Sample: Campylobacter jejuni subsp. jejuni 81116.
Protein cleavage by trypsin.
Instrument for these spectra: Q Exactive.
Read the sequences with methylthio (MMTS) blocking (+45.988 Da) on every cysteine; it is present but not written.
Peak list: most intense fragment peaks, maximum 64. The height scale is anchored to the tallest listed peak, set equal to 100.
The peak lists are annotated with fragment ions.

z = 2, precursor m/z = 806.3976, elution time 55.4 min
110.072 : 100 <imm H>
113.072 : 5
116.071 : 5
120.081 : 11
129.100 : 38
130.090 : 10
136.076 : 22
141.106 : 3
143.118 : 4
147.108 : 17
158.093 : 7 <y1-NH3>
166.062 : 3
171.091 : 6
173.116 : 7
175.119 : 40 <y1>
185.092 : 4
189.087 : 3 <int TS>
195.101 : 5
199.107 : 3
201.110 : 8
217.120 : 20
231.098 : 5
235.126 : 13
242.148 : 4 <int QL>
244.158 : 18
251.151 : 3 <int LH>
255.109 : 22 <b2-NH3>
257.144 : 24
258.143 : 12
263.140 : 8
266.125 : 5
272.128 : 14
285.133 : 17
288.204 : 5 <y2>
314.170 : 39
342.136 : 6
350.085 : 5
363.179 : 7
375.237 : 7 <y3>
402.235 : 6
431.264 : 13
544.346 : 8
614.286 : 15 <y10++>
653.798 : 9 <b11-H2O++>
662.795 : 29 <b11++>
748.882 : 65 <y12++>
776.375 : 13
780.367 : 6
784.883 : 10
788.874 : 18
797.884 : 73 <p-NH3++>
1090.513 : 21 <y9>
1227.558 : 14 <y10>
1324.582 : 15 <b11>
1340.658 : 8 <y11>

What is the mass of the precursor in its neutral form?
First m/z − 1.00728, then × 2: 1610.781 Da.

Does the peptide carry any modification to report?
Nope.

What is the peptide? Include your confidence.
DRLHSQLCHTSLR, good

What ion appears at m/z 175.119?
m/z 175.119 represents y1, namely the last residue (R), charge 1+.